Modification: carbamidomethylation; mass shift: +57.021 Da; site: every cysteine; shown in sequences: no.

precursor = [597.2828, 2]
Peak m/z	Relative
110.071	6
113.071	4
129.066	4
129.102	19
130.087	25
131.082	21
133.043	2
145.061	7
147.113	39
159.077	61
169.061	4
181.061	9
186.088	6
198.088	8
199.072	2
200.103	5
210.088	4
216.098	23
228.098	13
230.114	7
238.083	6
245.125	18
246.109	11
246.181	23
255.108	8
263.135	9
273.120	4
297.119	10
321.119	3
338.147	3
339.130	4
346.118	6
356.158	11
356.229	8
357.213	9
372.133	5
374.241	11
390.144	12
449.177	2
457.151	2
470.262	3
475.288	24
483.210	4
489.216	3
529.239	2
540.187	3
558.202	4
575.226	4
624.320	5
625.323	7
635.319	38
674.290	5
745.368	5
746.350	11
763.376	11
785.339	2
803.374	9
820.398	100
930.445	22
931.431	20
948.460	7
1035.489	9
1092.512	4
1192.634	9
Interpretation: TGSQGQCTQVK
Assignment confidence: 99%
Competing matches: none found
PTMs: only the fixed ones
Formula: C46H80N16O19S
Theoretical neutral mass: 1192.5506 Da
Error: +0.3 ppm
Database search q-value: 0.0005
Precursor neutral mass: 1192.551 Da
Peak annotations: y7 at 820.398 | b2 at 159.077 | y1 at 147.113 | y5 at 635.319 | y1-NH3 at 130.087 | y4 at 475.288 | SQ internal at 216.098 | y2 at 246.181 | y8-H2O at 930.445 | a2 at 131.082 | y8-NH3 at 931.431 | y1-H2O at 129.102 | b3-H2O at 228.098 | QCT internal at 390.144 | y6 at 763.376 | b3 at 246.109 | y6-NH3 at 746.350 | y3 at 374.241 | b4-H2O at 356.158 | y7-NH3 at 803.374 | y3-NH3 at 357.213 | y9 at 1035.489 | GSQ-H2O internal at 255.108 | y3-H2O at 356.229 | SQ-H2O internal at 198.088 | TQ internal at 230.114 | y8 at 948.460 | GS internal at 145.061 | QG internal at 186.088 | GQC internal at 346.118 | QCT-H2O internal at 372.133 | y6-H2O at 745.368 | GSQ internal at 273.120 | y10 at 1092.512 | CTQV internal at 489.216 | imm. C(cam) at 133.043

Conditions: The study's record names Spodoptera frugiperda and Trichoplusia ni. Sample conditions: strain: Sf21; material: cells; extract: tryptic peptides, high pH reversed-phase prefractionated; method: MaxQuant Andromeda peak list, HCD FTMS. The peptides result from digestion with trypsin. Where isotope peaks gave a fragment's charge, it was converted to its singly charged m/z.